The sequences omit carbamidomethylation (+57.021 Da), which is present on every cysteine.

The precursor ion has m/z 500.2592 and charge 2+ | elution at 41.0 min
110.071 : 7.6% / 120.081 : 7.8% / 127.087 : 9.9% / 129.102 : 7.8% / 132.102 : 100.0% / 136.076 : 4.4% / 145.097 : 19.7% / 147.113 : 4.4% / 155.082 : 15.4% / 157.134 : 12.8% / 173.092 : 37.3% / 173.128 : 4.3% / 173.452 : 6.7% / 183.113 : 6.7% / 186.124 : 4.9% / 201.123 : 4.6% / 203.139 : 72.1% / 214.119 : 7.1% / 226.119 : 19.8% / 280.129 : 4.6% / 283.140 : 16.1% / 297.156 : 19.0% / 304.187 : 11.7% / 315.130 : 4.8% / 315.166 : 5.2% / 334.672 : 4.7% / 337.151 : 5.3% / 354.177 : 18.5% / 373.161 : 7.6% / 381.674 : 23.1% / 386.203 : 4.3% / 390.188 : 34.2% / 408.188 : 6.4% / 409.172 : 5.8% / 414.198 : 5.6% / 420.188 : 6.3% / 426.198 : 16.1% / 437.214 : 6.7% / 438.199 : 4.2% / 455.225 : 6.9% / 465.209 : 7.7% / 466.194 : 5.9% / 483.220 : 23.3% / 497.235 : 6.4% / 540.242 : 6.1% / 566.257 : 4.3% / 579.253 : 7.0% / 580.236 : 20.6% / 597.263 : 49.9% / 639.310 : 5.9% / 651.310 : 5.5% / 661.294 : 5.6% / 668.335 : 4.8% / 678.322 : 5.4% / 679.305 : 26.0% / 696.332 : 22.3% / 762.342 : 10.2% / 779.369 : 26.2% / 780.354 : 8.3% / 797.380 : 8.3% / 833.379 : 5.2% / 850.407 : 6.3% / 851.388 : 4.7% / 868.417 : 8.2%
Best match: GPQAENVTAL
Probability: 0.99
Monoisotopic mass: 998.5033 Da | Precursor error: +0.6 ppm | Cleavages seen: 8 of 9 | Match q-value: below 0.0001 | Stretches of unproven order: G1-P2
Peak annotations: 127.087 (a2+), 132.102 (y1+), 145.097 (int. TA-CO), 155.082 (b2+), 173.092 (int. TA), 173.128 (int. VT-CO), 183.113 (int. VT-H2O), 186.124 (int. NV-CO), 201.123 (int. VT), 203.139 (y2+), 214.119 (int. NV), 226.119 (int. PQ), 283.140 (b3+), 297.156 (int. PQA), 304.187 (y3+), 315.130 (int. AEN), 315.166 (int. NVT), 337.151 (b4-NH3+), 354.177 (b4+), 386.203 (int. NVTA), 414.198 (int. AENV), 426.198 (int. PQAE), 455.225 (a5+), 465.209 (b5-H2O+), 466.194 (b5-NH3+), 483.220 (b5+), 540.242 (int. PQAEN), 579.253 (b6-H2O+), 580.236 (b6-NH3+), 597.263 (b6+), 639.310 (int. PQAENV), 668.335 (a7+), 678.322 (b7-H2O+), 679.305 (b7-NH3+), 696.332 (b7+), 779.369 (b8-H2O+), 780.354 (b8-NH3+), 797.380 (b8+), 850.407 (b9-H2O+), 851.388 (b9-NH3+), 868.417 (b9+)

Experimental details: Species listed for the study: Sulfurospirillum multivorans and Sulfurospirillum cavolei NBRC 109482. Sample details: material: cells; extract: crude extract, short SDS gel cleanup. Enzymatic digestion was performed using trypsin. Fragmentation by HCD; spectra measured on Orbitrap Fusion.